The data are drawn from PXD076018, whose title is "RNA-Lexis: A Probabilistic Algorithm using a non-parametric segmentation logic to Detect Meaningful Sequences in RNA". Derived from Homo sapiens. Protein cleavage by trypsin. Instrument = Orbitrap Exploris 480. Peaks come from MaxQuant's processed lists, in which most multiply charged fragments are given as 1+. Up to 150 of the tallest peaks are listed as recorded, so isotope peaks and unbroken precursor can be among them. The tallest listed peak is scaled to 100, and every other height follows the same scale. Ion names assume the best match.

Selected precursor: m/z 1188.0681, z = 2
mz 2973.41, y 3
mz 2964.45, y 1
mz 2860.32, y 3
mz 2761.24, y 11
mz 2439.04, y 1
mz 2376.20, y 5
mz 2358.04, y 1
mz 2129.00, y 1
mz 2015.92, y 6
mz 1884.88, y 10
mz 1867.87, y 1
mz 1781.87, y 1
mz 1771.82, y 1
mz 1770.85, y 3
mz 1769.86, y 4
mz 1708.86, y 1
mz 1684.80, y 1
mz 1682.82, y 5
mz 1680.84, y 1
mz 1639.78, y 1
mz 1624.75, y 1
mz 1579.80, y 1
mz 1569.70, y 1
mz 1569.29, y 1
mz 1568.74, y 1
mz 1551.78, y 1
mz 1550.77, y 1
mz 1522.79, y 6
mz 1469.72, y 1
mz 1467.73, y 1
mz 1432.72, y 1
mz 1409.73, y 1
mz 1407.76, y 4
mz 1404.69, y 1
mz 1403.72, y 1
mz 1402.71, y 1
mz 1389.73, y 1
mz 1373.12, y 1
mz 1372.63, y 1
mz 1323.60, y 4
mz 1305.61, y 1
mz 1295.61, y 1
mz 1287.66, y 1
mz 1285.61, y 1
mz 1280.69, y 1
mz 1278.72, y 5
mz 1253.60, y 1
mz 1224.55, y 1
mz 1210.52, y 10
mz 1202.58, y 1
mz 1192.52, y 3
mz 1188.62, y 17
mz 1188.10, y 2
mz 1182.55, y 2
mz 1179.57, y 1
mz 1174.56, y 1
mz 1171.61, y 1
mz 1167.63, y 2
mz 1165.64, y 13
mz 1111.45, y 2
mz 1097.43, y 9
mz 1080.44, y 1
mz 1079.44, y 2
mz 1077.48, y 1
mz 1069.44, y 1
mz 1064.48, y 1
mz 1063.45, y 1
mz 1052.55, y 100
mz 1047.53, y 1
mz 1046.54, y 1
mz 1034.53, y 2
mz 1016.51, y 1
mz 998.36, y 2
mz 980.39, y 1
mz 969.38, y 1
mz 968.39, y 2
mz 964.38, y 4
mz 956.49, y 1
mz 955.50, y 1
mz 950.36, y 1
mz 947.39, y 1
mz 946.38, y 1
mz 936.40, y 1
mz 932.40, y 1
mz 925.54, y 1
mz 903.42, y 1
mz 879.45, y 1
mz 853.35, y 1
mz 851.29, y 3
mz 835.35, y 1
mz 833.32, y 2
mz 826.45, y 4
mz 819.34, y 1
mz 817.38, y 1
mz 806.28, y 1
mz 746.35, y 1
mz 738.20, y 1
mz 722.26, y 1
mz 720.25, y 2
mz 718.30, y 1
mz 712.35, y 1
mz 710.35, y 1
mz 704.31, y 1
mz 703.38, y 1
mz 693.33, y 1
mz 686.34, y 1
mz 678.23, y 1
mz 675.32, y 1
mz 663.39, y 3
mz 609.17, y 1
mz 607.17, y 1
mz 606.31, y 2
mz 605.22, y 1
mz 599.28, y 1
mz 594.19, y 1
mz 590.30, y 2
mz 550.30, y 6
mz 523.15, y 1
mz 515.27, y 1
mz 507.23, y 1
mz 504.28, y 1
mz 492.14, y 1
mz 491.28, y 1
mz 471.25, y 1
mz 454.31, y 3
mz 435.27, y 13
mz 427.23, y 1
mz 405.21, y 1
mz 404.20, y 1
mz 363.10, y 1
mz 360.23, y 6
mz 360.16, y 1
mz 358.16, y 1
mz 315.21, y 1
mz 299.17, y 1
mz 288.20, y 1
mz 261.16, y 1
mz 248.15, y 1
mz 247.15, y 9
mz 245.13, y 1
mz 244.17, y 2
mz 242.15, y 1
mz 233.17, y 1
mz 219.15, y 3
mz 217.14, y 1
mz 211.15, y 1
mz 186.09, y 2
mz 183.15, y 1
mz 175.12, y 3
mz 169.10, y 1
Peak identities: y1 +R (175.12), y2 +I (288.20), y3 +F (435.27), y4 +N[Deamidated] (550.30), y5 +L (663.39), y6 +Y (826.45), y8 +PE (1052.55), y9 +I (1165.64), y10 +L (1278.72), y11 +E (1407.76), y12 +D (1522.79), y13 +C[Carbamidomethyl] (1682.82), y14 +S (1769.86), y15 +D (1884.88), y16 +M (2015.92), y17 +I (2129.00), b2 +VF (247.15), b3 +I (360.23), b4 +M (491.28), b5 +D (606.31), b6 +S (693.33), b8 +C[Carbamidomethyl]D (968.39), b9 +E (1097.43), b10 +L (1210.52), b11 +I (1323.60), b6-H2O (675.32), b7-H2O (835.35), b10-H2O (1192.52), a2 (219.15), a9 (1069.44), a11 (1295.61), precursor-NH3^2 (1179.57), int(IP-CO) (183.15), int(IP) (211.15), int(IM-CO) (217.14), int(FI-CO) (233.17), int(IM) (245.13), int(FI) (261.16), int(DEL) (358.16), int(IMD) (360.16), int(DSC[Carbamidomethyl]) (363.10), int(SC[Carbamidomethyl]DE) (492.14), int(FIMD) (507.23), b2 isotope (248.15)
Candidate: VFIMDSC[Carbamidomethyl]DELIPEYLN[Deamidated]FIR, probability 99%
Modified residues: carbamidomethylation on C7 and deamidation on N16
Molecular formula: C108H163N23O33S2
Explained intensity: 63%
Observed mass: 2374.122 Da